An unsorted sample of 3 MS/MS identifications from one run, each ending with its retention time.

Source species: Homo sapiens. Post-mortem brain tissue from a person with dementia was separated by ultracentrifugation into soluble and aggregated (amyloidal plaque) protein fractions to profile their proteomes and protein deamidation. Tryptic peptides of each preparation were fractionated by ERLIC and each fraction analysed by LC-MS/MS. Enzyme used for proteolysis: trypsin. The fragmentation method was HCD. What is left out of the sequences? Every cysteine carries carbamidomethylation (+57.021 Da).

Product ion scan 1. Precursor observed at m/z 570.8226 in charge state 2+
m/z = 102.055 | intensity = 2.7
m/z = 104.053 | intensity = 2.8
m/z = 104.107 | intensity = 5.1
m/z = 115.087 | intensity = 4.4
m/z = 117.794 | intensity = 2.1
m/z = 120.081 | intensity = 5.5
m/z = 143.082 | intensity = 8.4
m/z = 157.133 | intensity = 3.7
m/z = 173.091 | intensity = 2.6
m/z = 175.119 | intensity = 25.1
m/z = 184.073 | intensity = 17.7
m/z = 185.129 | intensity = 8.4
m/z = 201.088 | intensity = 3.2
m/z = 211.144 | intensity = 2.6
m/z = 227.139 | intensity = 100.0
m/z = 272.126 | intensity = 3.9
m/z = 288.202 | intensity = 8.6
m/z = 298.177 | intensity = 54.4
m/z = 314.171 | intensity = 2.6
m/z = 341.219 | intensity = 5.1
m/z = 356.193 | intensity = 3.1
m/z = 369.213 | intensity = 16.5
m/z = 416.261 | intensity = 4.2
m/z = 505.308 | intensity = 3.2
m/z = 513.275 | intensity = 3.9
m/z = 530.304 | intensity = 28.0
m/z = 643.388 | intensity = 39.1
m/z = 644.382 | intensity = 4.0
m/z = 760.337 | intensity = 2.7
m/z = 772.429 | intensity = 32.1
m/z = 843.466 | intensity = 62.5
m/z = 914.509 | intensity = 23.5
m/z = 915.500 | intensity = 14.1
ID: (ac)-ALAAELNQLR
ID confidence: 99%
Also possible: -
Peak assignments: 227.139: b2; 843.466: y7; 298.177: b3; 643.388: y5; 772.429: y6; 530.304: y4; 175.119: y1; 914.509: y8; 369.213: b4; 288.202: y2; 143.082: AA internal; 185.129: LA internal; 341.219: a4; 115.087: AA-CO internal; 416.261: y3; 513.275: y4-NH3; 272.126: AAE internal; 157.133: LA-CO internal; 201.088: AE internal; 356.193: LNQ internal; 102.055: imm(E); 173.091: AE-CO internal; 314.171: AEL internal
tR = 47.0 min

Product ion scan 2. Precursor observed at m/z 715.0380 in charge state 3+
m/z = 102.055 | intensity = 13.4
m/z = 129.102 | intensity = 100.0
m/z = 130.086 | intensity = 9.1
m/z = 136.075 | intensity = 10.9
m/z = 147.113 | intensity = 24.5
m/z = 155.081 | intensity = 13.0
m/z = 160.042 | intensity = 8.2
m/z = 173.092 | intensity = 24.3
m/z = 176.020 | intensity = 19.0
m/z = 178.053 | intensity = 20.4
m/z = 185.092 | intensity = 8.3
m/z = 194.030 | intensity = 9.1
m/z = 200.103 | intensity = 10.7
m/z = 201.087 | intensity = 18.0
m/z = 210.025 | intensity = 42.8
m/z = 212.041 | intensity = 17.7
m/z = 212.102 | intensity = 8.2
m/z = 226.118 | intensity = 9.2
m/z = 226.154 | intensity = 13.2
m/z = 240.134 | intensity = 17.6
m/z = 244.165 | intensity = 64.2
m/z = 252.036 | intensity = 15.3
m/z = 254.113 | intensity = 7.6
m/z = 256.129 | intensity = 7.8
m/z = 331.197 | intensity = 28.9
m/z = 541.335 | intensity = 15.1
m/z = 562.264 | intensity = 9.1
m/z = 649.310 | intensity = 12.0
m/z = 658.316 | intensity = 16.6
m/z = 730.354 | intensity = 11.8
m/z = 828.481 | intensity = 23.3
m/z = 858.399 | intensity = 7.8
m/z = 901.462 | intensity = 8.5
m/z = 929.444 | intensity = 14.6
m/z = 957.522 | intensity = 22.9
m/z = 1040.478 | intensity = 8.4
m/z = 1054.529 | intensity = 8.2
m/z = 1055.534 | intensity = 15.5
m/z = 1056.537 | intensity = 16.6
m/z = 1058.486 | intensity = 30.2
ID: EAAAGRNTSAEKELSSPISPK
ID confidence: 99%
Also possible: -
Peak assignments: 129.102: y1-H2O; 244.165: y2; 1058.486: b11; 331.197: y3; 147.113: y1; 173.092: a2; 828.481: y8; 957.522: y9; 201.087: b2; 658.316: b13++; 541.335: y5; 929.444: b10; 102.055: a1; 226.154: y2-H2O; 649.310: b13-H2O++; 200.103: AAG internal; 130.086: y1-NH3; 1040.478: b11-H2O; 185.092: SP internal; 858.399: b9; 254.113: b3-H2O
tR = 16.3 min

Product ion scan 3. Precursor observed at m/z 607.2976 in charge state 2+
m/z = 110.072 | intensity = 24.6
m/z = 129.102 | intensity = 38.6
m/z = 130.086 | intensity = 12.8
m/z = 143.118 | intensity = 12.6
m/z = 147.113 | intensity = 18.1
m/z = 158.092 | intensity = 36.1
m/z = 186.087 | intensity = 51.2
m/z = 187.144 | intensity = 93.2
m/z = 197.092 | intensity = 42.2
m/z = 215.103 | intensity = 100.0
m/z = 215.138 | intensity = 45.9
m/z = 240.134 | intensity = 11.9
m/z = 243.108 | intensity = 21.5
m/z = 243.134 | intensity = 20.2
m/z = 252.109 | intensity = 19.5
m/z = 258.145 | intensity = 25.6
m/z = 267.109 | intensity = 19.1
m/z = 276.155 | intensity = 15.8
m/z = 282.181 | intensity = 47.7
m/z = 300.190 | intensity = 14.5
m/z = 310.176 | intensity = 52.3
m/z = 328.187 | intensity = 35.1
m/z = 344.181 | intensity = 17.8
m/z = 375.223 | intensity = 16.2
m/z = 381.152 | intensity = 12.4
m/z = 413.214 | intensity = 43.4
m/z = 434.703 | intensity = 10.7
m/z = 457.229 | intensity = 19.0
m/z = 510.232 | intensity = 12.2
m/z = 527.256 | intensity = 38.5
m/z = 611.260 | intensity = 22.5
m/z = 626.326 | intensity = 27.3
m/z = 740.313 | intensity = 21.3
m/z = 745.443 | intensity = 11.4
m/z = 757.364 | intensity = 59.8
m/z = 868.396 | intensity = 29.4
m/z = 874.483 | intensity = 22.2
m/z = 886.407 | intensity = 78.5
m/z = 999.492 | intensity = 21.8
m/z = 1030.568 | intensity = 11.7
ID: (ac)-ATLEMVNHEK
ID confidence: 99%
Also possible: -
Peak assignments: 215.103: b2; 187.144: TL-CO internal; 886.407: y7; 757.364: y6; 310.176: b3-H2O; 215.138: TL internal; 413.214: y3; 197.092: b2-H2O; 129.102: y1-H2O; 527.256: y4; 328.187: b3; 868.396: y7-H2O; 626.326: y5; 258.145: y2-H2O; 110.072: imm(H); 999.492: y8; 243.134: LE internal; 252.109: NH internal; 267.109: HE internal; 457.229: b4; 147.113: y1; 344.181: TLE internal; 276.155: y2; 300.190: a3; 130.086: y1-NH3; 381.152: NHE internal; 510.232: y4-NH3; 434.703: y7-H2O++
tR = 21.2 min